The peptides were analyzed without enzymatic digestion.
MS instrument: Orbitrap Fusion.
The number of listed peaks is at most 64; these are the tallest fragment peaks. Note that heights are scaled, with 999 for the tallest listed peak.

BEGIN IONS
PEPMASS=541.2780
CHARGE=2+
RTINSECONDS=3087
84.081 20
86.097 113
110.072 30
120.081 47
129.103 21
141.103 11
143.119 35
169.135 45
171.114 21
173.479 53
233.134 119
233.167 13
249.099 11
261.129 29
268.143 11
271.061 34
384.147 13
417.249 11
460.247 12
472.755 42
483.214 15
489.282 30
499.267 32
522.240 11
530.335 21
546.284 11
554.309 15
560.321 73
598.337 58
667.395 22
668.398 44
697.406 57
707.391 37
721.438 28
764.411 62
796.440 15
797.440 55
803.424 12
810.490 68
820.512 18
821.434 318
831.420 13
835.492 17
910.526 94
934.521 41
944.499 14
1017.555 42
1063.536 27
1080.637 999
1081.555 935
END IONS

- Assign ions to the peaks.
  489.282: y_5 | 560.321: y_6 | 707.391: y_7 | 764.411: y_8 | 821.434: y_9 | 934.521: y_10 | 261.129: b_2 | 522.240: b_5 | 460.247: b_9²⁺ | 803.424: y_9-H2O | 233.134: a_2 | 1081.555: precursor | 86.097: imm L/I | 120.081: imm F

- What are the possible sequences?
  M(+15.99)IGGFAGRIGS 99%
Likely interfering peptide: AVIEHLERL (2+, m/z 540.32): 171.114: b_2 | 417.249: y_3 | 530.335: y_4 | 667.395: y_5 | 796.440: y_6